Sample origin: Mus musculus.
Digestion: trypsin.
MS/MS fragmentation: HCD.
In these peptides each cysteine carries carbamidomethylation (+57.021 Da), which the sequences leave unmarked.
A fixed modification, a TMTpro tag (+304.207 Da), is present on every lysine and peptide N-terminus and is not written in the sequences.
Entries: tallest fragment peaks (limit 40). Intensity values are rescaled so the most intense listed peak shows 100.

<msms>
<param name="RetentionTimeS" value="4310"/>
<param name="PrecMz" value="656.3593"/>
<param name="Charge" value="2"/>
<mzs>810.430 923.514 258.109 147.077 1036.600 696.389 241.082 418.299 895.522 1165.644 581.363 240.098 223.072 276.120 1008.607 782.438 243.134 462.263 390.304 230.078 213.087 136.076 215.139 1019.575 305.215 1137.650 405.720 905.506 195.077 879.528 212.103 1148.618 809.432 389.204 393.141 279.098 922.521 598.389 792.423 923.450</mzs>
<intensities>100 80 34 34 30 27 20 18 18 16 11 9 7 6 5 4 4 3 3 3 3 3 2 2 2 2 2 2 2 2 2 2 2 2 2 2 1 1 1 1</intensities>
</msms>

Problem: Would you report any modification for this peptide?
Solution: No, there is none to report.

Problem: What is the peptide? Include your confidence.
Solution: LYDNLLEQ
Chance of being right: 99%

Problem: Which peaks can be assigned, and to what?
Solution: 136.076 [immonium Y], 147.077 [y1], 215.139 [int(LE-CO)], 230.078 [int(DN)], 243.134 [int(LE)], 258.109 [y2-H2O], 276.120 [y2], 279.098 [int(YD)], 305.215 [whole tag], 389.204 [y3], 390.304 [a1], 393.141 [int(YDN)], 418.299 [b1], 581.363 [b2], 696.389 [b3], 782.438 [a4], 792.423 [b4-H2O], 810.430 [b4], 895.522 [a5], 905.506 [b5-H2O], 923.514 [b5], 1008.607 [a6], 1019.575 [b6-NH3], 1036.600 [b6], 1137.650 [a7], 1148.618 [b7-NH3], 1165.644 [b7]

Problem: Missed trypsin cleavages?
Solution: It has none.